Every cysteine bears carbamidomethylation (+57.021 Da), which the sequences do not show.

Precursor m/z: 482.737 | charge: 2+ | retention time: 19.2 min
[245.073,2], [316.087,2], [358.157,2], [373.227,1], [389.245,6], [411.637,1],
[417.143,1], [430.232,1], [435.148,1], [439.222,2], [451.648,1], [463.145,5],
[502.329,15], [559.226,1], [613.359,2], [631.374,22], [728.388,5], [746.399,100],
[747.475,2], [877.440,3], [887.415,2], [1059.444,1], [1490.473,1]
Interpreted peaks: 245.073 internal DE | 358.157 internal DEI | 389.245 y3 | 435.148 a4 | 439.222 y7++ | 463.145 b4 | 502.329 y4 | 613.359 y5-H2O | 631.374 y5 | 728.388 y6-H2O | 746.399 y6 | 877.440 y7
Interpretation: SMDEIITR
Certainty: 99%
Other candidates: none
Molecular formula: C39H69N11O15S; Calculated monoisotopic mass: 963.4695 Da; Backbone bonds with an ion: 5 of 7; Source protein: Nucleoporin NSP1 (PDIGIT_LOCUS12874, A0A9W4XVQ8); Protein positions: 460-467; Precursor neutral mass: 963.459 Da

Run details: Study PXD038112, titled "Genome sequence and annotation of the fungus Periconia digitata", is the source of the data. The sample comes from Periconia digitata. Conditions of this sample: strain: Y3 (CNCM I-4278); material: mycelium. The proteins were cleaved with trypsin. Acquisition instrument: timsTOF Pro.